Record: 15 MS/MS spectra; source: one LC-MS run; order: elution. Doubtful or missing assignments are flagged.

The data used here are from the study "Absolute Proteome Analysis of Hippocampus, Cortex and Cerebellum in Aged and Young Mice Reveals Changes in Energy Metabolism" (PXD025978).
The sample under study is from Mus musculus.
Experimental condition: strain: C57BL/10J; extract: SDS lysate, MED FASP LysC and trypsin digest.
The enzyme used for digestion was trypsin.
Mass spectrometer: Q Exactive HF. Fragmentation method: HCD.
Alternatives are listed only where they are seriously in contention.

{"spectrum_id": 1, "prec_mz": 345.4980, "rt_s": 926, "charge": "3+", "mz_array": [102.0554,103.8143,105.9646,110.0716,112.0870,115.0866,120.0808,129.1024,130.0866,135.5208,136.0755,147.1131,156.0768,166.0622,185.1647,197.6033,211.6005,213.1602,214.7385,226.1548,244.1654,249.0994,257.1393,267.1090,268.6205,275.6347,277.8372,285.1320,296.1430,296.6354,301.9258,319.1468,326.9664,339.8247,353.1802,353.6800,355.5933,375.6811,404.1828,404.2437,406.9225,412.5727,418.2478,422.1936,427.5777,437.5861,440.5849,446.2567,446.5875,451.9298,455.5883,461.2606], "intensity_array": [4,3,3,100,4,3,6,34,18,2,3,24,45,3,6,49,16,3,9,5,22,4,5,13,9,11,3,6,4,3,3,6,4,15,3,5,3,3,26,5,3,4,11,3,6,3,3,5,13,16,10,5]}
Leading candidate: HFHNTLEH
ID confidence: very strong
Close rivals: none found
Assigned peaks: 102.06 -> E immonium | 110.07 -> H immonium | 120.08 -> F immonium | 156.08 -> y1 | 211.60 -> b3^2 | 257.14 -> a2 | 267.11 -> y2-H2O | 268.62 -> b4^2 | 285.13 -> b2 | 319.15 -> b5^2 | 339.82 -> parent-NH3^3 | 375.68 -> b6^2 | 404.18 -> b3-H2O | 422.19 -> b3

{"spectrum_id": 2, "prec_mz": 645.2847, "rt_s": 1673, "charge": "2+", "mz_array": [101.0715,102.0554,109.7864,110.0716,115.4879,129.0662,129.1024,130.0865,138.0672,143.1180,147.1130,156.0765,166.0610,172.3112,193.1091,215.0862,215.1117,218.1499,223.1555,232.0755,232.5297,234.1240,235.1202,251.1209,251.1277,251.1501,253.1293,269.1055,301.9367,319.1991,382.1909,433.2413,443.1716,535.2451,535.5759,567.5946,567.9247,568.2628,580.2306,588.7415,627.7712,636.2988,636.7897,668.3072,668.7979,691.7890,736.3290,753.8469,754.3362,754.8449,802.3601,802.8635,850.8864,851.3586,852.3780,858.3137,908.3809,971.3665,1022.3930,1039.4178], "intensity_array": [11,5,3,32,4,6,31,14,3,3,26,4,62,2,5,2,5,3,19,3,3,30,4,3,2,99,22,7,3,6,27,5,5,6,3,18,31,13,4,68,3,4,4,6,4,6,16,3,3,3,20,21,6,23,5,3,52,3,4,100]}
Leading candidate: IHMGN[Deamidated]CAENTAK
ID confidence: very strong
Close rivals: none found
Assigned peaks: 102.06 -> E immonium | 110.07 -> H immonium | 129.10 -> y1-H2O | 130.09 -> y1-NH3 | 147.11 -> y1 | 218.15 -> y2 | 223.16 -> a2 | 251.15 -> b2 | 269.11 -> internal HM | 319.20 -> y3 | 382.19 -> b3 | 433.24 -> y4 | 580.23 -> y11-NH3^2 | 588.74 -> y11^2 | 736.33 -> y7 | 851.36 -> y8 | 908.38 -> y9 | 971.37 -> b9 | 1022.39 -> y10-NH3 | 1039.42 -> y10

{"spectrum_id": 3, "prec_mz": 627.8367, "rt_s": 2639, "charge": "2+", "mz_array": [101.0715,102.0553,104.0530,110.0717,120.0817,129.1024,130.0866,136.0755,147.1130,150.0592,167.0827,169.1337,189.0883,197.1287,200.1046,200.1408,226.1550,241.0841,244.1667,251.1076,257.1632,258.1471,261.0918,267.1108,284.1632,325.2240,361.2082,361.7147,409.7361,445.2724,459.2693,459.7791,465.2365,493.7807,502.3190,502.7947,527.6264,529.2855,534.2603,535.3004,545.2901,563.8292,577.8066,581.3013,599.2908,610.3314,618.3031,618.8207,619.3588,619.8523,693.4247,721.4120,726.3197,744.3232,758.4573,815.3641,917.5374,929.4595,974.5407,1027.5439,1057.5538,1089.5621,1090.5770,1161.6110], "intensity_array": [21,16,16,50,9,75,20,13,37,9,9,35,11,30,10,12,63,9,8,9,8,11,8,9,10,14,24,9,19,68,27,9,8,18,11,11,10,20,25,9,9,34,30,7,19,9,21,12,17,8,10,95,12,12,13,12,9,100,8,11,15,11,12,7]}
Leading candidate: NLSRIHPVSTM
ID confidence: very strong
Close rivals: none found
Assigned peaks: 104.05 -> M immonium | 110.07 -> H immonium | 150.06 -> y1 | 200.14 -> a2 | 251.11 -> y2 | 284.16 -> b5-NH3^2 | 361.21 -> b6^2 | 409.74 -> b7^2 | 459.27 -> b8^2 | 493.78 -> b9-H2O^2 | 502.79 -> b9^2 | 534.26 -> y5 | 721.41 -> b6 | 917.54 -> b8 | 1027.54 -> y9

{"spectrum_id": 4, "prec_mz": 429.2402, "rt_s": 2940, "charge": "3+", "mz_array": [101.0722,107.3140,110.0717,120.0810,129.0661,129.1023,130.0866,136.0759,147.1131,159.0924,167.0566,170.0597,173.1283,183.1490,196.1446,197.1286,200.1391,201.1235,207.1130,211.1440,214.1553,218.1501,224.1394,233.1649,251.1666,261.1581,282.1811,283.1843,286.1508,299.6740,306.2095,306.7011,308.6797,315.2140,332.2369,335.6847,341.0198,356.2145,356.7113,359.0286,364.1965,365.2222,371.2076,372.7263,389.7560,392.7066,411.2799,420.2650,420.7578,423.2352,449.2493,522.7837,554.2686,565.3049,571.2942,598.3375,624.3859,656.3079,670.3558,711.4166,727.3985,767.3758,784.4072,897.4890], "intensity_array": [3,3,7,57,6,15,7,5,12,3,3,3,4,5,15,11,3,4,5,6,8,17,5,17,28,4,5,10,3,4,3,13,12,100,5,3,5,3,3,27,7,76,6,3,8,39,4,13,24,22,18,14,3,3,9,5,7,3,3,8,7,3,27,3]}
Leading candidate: QIFLGGVDRH[Oxidation]K
ID confidence: moderate
Close rivals: none found
Assigned peaks: 101.07 -> a1 | 110.07 -> H immonium | 120.08 -> F immonium | 129.10 -> y1-H2O | 130.09 -> y1-NH3 | 147.11 -> y1 | 214.16 -> a2 | 224.14 -> b2-H2O | 286.15 -> y4^2 | 335.68 -> y5^2 | 364.20 -> y6^2 | 371.21 -> b3-H2O | 392.71 -> y7^2 | 423.24 -> parent-H2O^3 | 449.25 -> y8^2 | 522.78 -> y9^2 | 554.27 -> y4-NH3 | 571.29 -> y4 | 598.34 -> b6-H2O | 767.38 -> y7-NH3 | 784.41 -> y7 | 897.49 -> y8

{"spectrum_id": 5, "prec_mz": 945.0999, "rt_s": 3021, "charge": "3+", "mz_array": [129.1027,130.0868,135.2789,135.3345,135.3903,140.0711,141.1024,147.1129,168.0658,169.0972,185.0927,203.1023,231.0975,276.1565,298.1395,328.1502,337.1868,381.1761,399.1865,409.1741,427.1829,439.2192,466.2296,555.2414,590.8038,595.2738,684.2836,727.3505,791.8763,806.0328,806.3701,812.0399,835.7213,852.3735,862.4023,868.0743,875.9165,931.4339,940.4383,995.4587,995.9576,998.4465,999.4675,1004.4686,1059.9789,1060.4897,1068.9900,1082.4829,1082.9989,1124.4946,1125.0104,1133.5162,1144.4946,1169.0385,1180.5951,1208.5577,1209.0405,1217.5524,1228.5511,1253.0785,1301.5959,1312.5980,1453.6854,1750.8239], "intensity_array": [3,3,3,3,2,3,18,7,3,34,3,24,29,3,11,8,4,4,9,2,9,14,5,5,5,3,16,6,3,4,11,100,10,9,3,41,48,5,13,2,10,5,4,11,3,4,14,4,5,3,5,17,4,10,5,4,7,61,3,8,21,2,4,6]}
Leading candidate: TEPAPAEEQEPAEGTDQARLSADYEK at M+1
ID confidence: very strong
Close rivals: none found
Assigned peaks: 129.10 -> y1-H2O | 130.09 -> y1-NH3 | 141.10 -> internal PA-CO | 147.11 -> y1 | 169.10 -> internal PA | 203.10 -> a2 | 231.10 -> b2 | 276.16 -> y2 | 298.14 -> internal EPA | 328.15 -> b3 | 337.19 -> internal PAPA | 381.18 -> b4-H2O | 399.19 -> b4 | 427.18 -> internal PAEE | 439.22 -> y3 | 466.23 -> internal PAPAE | 555.24 -> internal PAEEQ | 590.80 -> y10^2 | 595.27 -> internal PAPAEE | 684.28 -> internal PAEEQE | 727.35 -> y13^2 | 791.88 -> y14^2 | 835.72 -> y23^3 | 868.07 -> y24^3 | 875.92 -> y16^2 | 931.43 -> y17-H2O^2 | 940.44 -> y17^2 | 995.96 -> y18-NH3^2 | 1004.47 -> y18^2 | 1059.98 -> y19-H2O^2 | 1060.49 -> y19-NH3^2 | 1068.99 -> y19^2 | 1124.49 -> y20-H2O^2 | 1125.01 -> y20-NH3^2 | 1133.52 -> y20^2 | 1169.04 -> y21^2 | 1180.60 -> y10 | 1208.56 -> y22-H2O^2 | 1209.04 -> y22-NH3^2 | 1217.55 -> y22^2 | 1253.08 -> y23^2 | 1301.60 -> y24^2 | 1453.69 -> y13 | 1750.82 -> y16

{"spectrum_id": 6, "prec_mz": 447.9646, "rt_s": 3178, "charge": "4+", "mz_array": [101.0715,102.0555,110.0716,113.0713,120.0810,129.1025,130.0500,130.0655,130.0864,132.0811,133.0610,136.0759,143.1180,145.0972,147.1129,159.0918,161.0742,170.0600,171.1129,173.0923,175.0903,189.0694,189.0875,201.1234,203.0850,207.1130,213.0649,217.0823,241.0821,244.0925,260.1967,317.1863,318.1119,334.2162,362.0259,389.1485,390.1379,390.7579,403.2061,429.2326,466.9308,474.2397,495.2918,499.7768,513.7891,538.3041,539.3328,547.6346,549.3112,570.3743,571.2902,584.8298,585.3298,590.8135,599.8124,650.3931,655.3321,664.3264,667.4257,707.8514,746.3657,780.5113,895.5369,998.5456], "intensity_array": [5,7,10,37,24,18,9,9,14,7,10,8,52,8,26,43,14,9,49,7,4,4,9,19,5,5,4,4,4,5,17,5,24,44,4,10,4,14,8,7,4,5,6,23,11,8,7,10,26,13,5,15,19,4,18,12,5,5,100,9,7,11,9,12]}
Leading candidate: GMWSEGN[Deamidated]GSHTIRDLK
ID confidence: strong
Close rivals: none found
Assigned peaks: 102.06 -> E immonium | 110.07 -> H immonium | 129.10 -> y1-H2O | 130.09 -> y1-NH3 | 147.11 -> y1 | 159.09 -> W immonium | 161.07 -> a2 | 189.07 -> b2 | 260.20 -> y2 | 513.79 -> y9^2 | 590.81 -> y11-H2O^2 | 599.81 -> y11^2 | 655.33 -> y12-H2O^2 | 707.85 -> y13^2

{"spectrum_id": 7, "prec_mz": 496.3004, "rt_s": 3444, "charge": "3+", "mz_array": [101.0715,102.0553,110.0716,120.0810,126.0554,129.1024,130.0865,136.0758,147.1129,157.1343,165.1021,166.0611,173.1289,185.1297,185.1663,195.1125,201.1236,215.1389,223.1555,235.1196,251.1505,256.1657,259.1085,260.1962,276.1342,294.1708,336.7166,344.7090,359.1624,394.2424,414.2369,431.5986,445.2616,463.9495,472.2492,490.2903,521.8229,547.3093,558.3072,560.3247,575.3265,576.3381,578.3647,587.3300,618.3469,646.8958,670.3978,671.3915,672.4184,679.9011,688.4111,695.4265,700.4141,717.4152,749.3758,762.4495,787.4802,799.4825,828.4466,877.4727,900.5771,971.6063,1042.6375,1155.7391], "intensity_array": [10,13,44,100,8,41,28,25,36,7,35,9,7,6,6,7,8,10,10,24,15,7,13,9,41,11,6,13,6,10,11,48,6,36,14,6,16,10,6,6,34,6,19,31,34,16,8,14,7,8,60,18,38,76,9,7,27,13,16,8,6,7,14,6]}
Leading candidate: PPHLAALVLARGGSK
ID confidence: very strong
Close rivals: none found
Assigned peaks: 110.07 -> H immonium | 129.10 -> y1-H2O | 130.09 -> y1-NH3 | 147.11 -> y1 | 157.13 -> internal LA-CO | 185.13 -> internal LA | 195.11 -> b2 | 223.16 -> internal HL-CO | 235.12 -> internal PH | 251.15 -> internal HL | 256.17 -> internal LAA | 294.17 -> b6^2 | 344.71 -> y7^2 | 394.24 -> y8^2 | 431.60 -> y13^3 | 463.95 -> y14^3 | 521.82 -> y11^2 | 575.33 -> y6 | 578.36 -> y12^2 | 587.33 -> b6 | 646.90 -> y13^2 | 670.40 -> y7-H2O | 671.39 -> y7-NH3 | 672.42 -> a7 | 688.41 -> y7 | 695.43 -> y14^2 | 700.41 -> b7 | 787.48 -> y8 | 799.48 -> b8 | 971.61 -> y10 | 1042.64 -> y11

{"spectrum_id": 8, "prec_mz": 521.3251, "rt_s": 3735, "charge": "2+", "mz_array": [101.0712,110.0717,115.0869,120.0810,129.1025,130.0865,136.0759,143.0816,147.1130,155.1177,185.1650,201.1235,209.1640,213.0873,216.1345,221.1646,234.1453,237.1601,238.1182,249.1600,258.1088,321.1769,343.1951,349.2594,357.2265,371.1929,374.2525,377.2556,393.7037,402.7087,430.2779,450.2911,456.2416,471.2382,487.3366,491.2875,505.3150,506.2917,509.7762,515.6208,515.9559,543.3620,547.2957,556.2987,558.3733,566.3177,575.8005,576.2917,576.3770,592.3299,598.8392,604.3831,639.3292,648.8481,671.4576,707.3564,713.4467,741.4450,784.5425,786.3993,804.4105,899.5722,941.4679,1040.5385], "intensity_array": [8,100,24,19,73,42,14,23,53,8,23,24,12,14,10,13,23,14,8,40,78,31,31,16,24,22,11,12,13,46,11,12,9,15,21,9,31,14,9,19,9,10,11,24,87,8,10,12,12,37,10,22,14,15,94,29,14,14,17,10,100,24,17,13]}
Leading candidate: AADIIALARK
ID confidence: very strong
Close rivals: none found
Assigned peaks: 115.09 -> a2 | 129.10 -> y1-H2O | 130.09 -> y1-NH3 | 143.08 -> b2 | 147.11 -> y1 | 258.11 -> b3 | 357.23 -> y3-NH3 | 371.19 -> b4 | 374.25 -> y3 | 450.29 -> y8^2 | 487.34 -> y4 | 558.37 -> y5 | 671.46 -> y6 | 784.54 -> y7 | 899.57 -> y8

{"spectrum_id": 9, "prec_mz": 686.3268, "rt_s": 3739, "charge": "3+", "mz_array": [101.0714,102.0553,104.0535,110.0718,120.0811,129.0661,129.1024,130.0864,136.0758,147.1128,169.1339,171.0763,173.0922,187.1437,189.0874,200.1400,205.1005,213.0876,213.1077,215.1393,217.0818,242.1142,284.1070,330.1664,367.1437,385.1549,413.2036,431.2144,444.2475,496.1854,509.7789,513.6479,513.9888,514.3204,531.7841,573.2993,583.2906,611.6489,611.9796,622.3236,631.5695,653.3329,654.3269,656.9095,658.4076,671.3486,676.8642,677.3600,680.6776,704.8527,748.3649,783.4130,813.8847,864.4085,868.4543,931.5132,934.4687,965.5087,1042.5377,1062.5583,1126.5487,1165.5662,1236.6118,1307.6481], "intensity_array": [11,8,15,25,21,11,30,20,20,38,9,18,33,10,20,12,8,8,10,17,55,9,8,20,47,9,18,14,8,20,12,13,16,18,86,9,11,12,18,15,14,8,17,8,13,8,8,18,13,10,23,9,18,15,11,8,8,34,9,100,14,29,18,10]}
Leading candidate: TDLTMSTAACPPSYDRVTK
ID confidence: very strong
Close rivals: none found
Assigned peaks: 104.05 -> M immonium | 129.10 -> y1-H2O | 130.09 -> y1-NH3 | 136.08 -> Y immonium | 147.11 -> y1 | 173.09 -> internal TA | 187.14 -> internal LT-CO | 189.09 -> a2 | 215.14 -> internal LT | 217.08 -> b2 | 330.17 -> b3 | 385.15 -> internal CPPS | 413.20 -> b4-H2O | 431.21 -> b4 | 531.78 -> y9^2 | 583.29 -> y10^2 | 654.33 -> y12^2 | 704.85 -> y13^2 | 748.36 -> y14^2 | 813.88 -> y15^2 | 864.41 -> y16^2 | 868.45 -> y7 | 965.51 -> y8 | 1062.56 -> y9 | 1165.57 -> y10 | 1236.61 -> y11 | 1307.65 -> y12

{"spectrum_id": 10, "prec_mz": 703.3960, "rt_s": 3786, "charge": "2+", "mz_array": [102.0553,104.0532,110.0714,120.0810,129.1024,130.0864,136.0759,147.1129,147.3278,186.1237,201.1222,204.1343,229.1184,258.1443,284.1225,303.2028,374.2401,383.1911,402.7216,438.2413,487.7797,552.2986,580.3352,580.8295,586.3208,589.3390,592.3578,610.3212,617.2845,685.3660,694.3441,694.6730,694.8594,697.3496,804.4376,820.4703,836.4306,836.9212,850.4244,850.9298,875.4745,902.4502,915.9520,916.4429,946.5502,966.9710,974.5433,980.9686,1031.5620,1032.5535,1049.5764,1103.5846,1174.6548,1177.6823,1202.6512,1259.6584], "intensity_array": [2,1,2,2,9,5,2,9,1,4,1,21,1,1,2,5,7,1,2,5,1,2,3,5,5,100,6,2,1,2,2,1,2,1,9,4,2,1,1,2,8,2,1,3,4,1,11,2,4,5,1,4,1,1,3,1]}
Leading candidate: IDPPRAAVPDAVGK
ID confidence: strong
Close rivals: none found
Assigned peaks: 129.10 -> y1-H2O | 130.09 -> y1-NH3 | 147.11 -> y1 | 186.12 -> y2-H2O | 201.12 -> a2 | 204.13 -> y2 | 229.12 -> b2 | 284.12 -> internal PDA | 303.20 -> y3 | 374.24 -> y4 | 383.19 -> internal AVPD | 552.30 -> b11^2 | 580.34 -> y12-H2O^2 | 580.83 -> y12-NH3^2 | 586.32 -> y6 | 589.34 -> y12^2 | 592.36 -> internal PPRAAV | 820.47 -> b8 | 1032.55 -> b10 | 1103.58 -> b11 | 1174.65 -> a12 | 1202.65 -> b12

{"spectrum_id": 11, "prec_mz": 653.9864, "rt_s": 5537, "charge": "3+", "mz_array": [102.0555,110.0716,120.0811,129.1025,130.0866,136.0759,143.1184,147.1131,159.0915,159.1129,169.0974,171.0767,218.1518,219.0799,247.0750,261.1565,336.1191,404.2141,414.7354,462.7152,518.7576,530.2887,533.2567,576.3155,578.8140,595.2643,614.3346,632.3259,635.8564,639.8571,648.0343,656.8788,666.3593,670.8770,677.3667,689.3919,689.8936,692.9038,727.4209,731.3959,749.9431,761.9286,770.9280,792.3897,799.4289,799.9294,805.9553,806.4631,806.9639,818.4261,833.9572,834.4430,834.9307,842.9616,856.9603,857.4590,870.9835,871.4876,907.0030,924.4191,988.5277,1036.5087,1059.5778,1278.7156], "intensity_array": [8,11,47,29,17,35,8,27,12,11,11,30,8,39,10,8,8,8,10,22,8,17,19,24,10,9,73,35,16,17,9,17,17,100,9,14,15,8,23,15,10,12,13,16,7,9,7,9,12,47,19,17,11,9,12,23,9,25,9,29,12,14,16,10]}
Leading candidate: DMDGYVSGLEVRETFLK at M+1
ID confidence: strong
Close rivals: none found
Assigned peaks: 102.06 -> E immonium | 120.08 -> F immonium | 129.10 -> y1-H2O | 130.09 -> y1-NH3 | 136.08 -> Y immonium | 147.11 -> y1 | 219.08 -> a2 | 247.08 -> b2 | 336.12 -> internal DGY | 639.86 -> y11^2 | 689.39 -> y12^2 | 689.89 -> y12^2+i | 761.93 -> y13-H2O^2 | 770.93 -> y13^2 | 799.43 -> y14^2 | 799.93 -> y14^2+i | 856.96 -> y15^2 | 857.46 -> y15^2+i | 1278.72 -> y11

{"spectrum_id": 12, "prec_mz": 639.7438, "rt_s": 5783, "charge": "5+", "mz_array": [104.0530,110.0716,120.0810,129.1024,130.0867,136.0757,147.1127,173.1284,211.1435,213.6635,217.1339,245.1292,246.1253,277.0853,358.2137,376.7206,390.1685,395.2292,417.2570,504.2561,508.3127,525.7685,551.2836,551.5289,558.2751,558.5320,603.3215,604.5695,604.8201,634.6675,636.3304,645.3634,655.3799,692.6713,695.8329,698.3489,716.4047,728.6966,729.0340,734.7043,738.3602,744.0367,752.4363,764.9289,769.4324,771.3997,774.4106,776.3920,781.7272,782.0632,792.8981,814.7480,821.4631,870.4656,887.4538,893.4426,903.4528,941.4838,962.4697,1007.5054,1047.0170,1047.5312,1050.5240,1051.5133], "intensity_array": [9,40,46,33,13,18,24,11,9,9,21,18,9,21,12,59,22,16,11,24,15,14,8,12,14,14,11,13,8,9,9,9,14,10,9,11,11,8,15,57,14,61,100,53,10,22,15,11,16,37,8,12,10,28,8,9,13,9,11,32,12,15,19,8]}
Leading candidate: KPFYLYTGRGPSSEAMHLGHLVPFIFTK at M+1
ID confidence: strong
Close rivals: none found
Assigned peaks: 104.05 -> M immonium | 110.07 -> H immonium | 120.08 -> F immonium | 129.10 -> y1-H2O | 130.09 -> y1-NH3 | 136.08 -> Y immonium | 147.11 -> y1 | 217.13 -> internal PF-CO | 245.13 -> internal PF | 358.21 -> internal PFI | 376.72 -> y6^2 | 395.23 -> y3 | 508.31 -> y4 | 655.38 -> y5 | 698.35 -> b19^3 | 744.04 -> b20^3 | 752.44 -> y6 | 781.73 -> b21^3 | 782.06 -> b21^3+i | 814.75 -> b22^3 | 870.47 -> y15^2 | 893.44 -> b16^2 | 1047.02 -> b19^2

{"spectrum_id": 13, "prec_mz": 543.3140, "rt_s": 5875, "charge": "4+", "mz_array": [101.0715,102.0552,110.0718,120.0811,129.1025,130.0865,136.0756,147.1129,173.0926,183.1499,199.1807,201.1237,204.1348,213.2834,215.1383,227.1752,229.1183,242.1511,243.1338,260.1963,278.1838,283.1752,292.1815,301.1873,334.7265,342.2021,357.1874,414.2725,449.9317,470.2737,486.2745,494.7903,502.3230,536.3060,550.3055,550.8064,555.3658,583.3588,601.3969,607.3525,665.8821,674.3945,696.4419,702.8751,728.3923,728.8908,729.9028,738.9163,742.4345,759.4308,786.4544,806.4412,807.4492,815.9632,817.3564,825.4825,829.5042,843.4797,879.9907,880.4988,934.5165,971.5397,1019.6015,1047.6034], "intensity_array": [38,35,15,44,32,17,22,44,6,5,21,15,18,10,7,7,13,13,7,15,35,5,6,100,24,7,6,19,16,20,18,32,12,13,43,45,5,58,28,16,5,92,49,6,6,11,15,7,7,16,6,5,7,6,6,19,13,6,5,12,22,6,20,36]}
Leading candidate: LLQHHITQQLQDIVEILK at M+1
ID confidence: weak
Close rivals: LLQHHITQQLQ[Deamidated]DIVEILK [very weak]
Assigned peaks (best match): 101.07 -> Q immonium | 102.06 -> E immonium | 110.07 -> H immonium | 129.10 -> y1-H2O | 130.09 -> y1-NH3 | 147.11 -> y1 | 199.18 -> a2 | 227.18 -> b2 | 260.20 -> y2 | 342.20 -> internal IVE | 470.27 -> y8-H2O^2 | 486.27 -> b8^2 | 502.32 -> y4 | 550.31 -> b9^2 | 550.81 -> b9^2+i | 601.40 -> y5 | 728.39 -> b12^2 | 728.89 -> b12^2+i | 742.43 -> b6 | 825.48 -> b7-H2O | 829.50 -> y7 | 843.48 -> b7 | 971.54 -> b8

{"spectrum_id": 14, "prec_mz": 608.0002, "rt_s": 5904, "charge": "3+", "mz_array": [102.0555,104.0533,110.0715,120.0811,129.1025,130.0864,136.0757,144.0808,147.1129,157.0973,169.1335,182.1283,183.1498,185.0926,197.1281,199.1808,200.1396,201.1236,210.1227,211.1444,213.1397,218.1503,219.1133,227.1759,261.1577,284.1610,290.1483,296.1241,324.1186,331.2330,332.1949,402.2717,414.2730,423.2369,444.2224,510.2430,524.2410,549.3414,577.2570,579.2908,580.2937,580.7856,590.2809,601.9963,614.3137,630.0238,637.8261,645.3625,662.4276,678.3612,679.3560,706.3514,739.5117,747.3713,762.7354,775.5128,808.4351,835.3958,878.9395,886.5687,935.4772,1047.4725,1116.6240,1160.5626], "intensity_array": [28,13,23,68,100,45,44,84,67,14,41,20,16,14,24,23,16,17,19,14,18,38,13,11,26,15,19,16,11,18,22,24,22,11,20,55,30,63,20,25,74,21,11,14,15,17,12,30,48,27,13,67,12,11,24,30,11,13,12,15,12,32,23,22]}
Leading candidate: ARESYVET[Dehydrated]ELIFALAK
ID confidence: weak
Close rivals: ARESYVETE[Dehydrated]LIFALAK [very weak]
Too few site-determining ions to place the modification firmly.
Assigned peaks (best match): 102.06 -> E immonium | 120.08 -> F immonium | 129.10 -> y1-H2O | 130.09 -> y1-NH3 | 136.08 -> Y immonium | 147.11 -> y1 | 199.18 -> internal LI-CO | 200.14 -> y2-H2O | 201.12 -> y2-NH3 | 218.15 -> y2 | 219.11 -> internal FA | 227.18 -> internal LI | 261.16 -> internal IF | 331.23 -> y3 | 332.19 -> internal IFA | 402.27 -> y4 | 444.22 -> b4 | 524.24 -> b9^2 | 549.34 -> y5 | 580.79 -> b10^2 | 602.00 -> parent-H2O^3 | 662.43 -> y6 | 678.36 -> a6 | 706.35 -> b6 | 775.51 -> y7 | 835.40 -> b7 | 1047.47 -> b9 | 1116.62 -> y10 | 1160.56 -> b10

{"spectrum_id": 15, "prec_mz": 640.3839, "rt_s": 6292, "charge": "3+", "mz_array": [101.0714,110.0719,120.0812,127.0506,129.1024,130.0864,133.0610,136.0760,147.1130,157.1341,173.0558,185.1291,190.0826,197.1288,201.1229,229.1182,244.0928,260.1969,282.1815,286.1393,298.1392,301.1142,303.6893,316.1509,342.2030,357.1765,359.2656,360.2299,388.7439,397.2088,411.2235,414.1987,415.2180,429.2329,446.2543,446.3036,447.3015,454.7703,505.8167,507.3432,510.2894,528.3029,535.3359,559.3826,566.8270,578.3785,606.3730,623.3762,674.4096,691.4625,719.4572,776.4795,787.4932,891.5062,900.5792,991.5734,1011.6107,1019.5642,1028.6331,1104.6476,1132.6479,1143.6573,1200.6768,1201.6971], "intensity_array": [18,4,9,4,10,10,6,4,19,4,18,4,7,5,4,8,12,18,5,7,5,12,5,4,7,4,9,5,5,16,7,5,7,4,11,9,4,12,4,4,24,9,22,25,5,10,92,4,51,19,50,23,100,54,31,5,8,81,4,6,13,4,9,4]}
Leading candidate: TQIPLQARE[Dehydrated]LIDTVLVK
ID confidence: very weak
Close rivals: T[Dehydrated]QIPLQARELIDTVLVK [very weak]
Too few site-determining ions to place the modification firmly.
Assigned peaks (best match): 101.07 -> Q immonium | 129.10 -> y1-H2O | 130.09 -> y1-NH3 | 147.11 -> y1 | 201.12 -> internal TV | 229.12 -> internal ID | 298.14 -> internal DTV-H2O | 316.15 -> internal DTV | 342.20 -> internal LID | 359.27 -> y3 | 429.23 -> internal IDTV | 446.25 -> b8-NH3^2 | 454.77 -> b8^2 | 510.29 -> b9^2 | 559.38 -> y5 | 566.83 -> b10^2 | 623.38 -> b11^2 | 674.41 -> y6 | 787.49 -> y7 | 891.51 -> b8-NH3 | 900.58 -> y8 | 991.57 -> a9 | 1011.61 -> y9 | 1019.56 -> b9 | 1104.65 -> a10 | 1132.65 -> b10